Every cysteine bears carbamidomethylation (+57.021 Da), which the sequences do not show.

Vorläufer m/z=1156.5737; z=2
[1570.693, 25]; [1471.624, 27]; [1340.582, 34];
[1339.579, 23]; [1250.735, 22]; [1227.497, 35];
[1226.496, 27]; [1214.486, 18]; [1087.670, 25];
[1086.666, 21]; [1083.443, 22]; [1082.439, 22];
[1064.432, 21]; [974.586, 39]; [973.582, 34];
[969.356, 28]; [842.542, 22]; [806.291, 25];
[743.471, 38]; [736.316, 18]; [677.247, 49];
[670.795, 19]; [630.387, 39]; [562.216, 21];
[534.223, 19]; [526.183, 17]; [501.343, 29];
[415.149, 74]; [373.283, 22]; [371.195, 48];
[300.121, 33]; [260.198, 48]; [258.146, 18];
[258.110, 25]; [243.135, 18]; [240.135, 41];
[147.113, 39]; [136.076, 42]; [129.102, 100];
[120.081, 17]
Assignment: KEPSDDFDEYIMVIEQIIK
Match probability: 99%
Elemental formula: C104H162N22O35S; Precursor error: +1.5 ppm; Share of listed intensity explained: 74%; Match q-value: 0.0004; Neutral mass: 2311.133 Da; Stretches of unproven order: K1-E2, P3-Y10
Peak assignments:
* 147.11 = y1
* 260.20 = y2
* 373.28 = y3
* 501.34 = y4
* 630.39 = y5
* 743.47 = y6
* 842.54 = y7
* 973.58 = y8
* 1086.67 = y9
* 258.15 = b2
* 1226.50 = b10
* 1339.58 = b11
* 129.10 = y1-H2O
* 240.14 = b2-H2O
* 300.12 = int(PSD)
* 371.20 = int(IEQ)
* 415.15 = int(PSDD)
* 562.22 = int(PSDDF)
* 677.25 = int(PSDDFD)
* 120.08 = imm F
* 136.08 = imm Y
* 974.59 = y8 13C
* 1087.67 = y9 13C
* 1227.50 = b10 13C
* 1340.58 = b11 13C

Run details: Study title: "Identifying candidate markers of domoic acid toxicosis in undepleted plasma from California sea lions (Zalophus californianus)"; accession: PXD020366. The sample is from Zalophus californianus. Re-analysis of undepleted plasma from California sea lions with or without chronic domoic acid toxicosis, to find candidate protein markers of the disease. 31 plasma samples (14 with toxicosis, 17 without) were analysed in randomized order by label-free shotgun proteomics, with a pooled sample as technical replicate. The sample: material: plasma, undepleted. Protease used: trypsin. Instrument of acquisition: Orbitrap Fusion Lumos.